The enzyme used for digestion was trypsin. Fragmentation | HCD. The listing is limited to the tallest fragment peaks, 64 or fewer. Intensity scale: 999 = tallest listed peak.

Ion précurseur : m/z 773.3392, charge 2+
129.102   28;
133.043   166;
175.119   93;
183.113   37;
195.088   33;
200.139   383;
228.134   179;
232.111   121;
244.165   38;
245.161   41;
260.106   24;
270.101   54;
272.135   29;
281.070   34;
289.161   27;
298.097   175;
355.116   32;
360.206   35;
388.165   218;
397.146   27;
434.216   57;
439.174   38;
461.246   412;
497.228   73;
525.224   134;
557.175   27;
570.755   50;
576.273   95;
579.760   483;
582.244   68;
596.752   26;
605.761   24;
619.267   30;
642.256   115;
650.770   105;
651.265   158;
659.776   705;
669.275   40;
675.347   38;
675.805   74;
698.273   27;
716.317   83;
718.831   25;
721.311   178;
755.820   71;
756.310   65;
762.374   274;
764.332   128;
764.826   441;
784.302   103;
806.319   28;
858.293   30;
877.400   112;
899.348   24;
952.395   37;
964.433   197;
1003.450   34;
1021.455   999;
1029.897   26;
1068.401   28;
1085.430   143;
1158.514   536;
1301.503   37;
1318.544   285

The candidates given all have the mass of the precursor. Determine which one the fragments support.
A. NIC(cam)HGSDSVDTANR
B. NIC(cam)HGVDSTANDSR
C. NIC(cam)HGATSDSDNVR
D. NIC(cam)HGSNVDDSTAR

Final answer: A, NIC(cam)HGSDSVDTANR. b and y ions with a match: 21 for A, 12 for B, 12 for C and 15 for D.

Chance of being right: 0.99
Fragment matches: 1021.455 = y(10); 659.776 = y(12)(2+); 1158.514 = y(11); 579.760 = y(11)(2+); 764.826 = p-NH3(2+); 461.246 = y(4); 200.139 = a(2); 1318.544 = y(12); 762.374 = y(7); 388.165 = b(3); 964.433 = y(9); 228.134 = b(2); 298.097 = C(cam)H internal; 133.043 = Imm-C(cam); 651.265 = b(6)-H2O; 1085.430 = b(10); 525.224 = b(4); 764.332 = p-H2O(2+); 877.400 = y(8); 650.770 = y(12)-H2O(2+); 784.302 = b(7); 576.273 = y(5); 175.119 = y(1); 716.317 = y(13)(2+); 497.228 = a(4); 582.244 = b(5); 756.310 = a(7); 270.101 = C(cam)H-CO internal; 570.755 = y(11)-H2O(2+); 669.275 = b(6); 675.347 = y(6); 952.395 = b(9)-H2O; 1003.450 = y(10)-H2O; 195.088 = HG internal; 355.116 = C(cam)HG internal; 272.135 = y(2)-NH3; 1068.401 = b(10)-NH3; 289.161 = y(2); 397.146 = HGSD internal